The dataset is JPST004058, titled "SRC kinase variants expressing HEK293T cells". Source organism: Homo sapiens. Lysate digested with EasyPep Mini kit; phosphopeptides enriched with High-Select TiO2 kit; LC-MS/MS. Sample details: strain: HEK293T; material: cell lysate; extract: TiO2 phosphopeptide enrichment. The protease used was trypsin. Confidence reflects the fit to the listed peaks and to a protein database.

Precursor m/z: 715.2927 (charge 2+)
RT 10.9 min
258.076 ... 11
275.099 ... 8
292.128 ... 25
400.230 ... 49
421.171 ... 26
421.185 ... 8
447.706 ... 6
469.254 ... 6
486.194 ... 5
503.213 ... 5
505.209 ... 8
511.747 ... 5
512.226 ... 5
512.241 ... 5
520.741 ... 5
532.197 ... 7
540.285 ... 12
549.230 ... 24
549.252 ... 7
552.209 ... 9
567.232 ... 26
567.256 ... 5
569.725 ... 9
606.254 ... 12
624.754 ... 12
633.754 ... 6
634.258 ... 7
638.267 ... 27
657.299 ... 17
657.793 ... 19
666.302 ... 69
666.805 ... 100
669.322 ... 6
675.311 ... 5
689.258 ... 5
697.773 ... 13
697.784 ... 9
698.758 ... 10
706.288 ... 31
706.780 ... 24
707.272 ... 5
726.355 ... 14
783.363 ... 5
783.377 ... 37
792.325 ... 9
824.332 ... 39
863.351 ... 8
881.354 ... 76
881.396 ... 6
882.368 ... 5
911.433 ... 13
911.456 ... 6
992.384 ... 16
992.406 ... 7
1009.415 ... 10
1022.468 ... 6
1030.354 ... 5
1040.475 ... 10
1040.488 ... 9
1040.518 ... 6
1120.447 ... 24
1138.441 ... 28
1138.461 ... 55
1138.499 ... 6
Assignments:
400.230,y3
567.232,y4
638.267,y5
824.332,y7
881.354,y8
1009.415,y9
505.209,y9(2+)
1138.461,y10
569.725,y10(2+)
633.754,y11(2+)
292.128,b2
421.171,b3
549.230,b4
606.254,b5
792.325,b7
863.351,b8
1030.354,b9
469.254,y4-H3PO4
540.285,y5-H3PO4
669.322,y6-H3PO4
726.355,y7-H3PO4
783.377,y8-H3PO4
911.433,y9-H3PO4
992.384,y9-NH3
1040.475,y10-H3PO4
1120.447,y10-H2O
520.741,y10-H3PO4(2+)
624.754,y11-H2O(2+)
275.099,b2-NH3
532.197,b4-NH3
666.302,parent-H3PO4(2+)
706.288,parent-H2O(2+)
706.780,parent-NH3(2+)
634.258,y11(2+)+i
666.805,parent-H3PO4(2+)+i
Proposed peptide: YQEQGGEAS(+79.97)PQR
Reliability: 99%
Calculated monoisotopic mass: 1428.5671 Da
Mass error: +2.6 ppm
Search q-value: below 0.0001
From protein: Drebrin-like protein (DBNL, Q9UJU6)
Location: 224-235
Protein's organism: Homo sapiens
Neutral mass: 1428.571 Da
Order taken from the database: G6-E7, P10-R12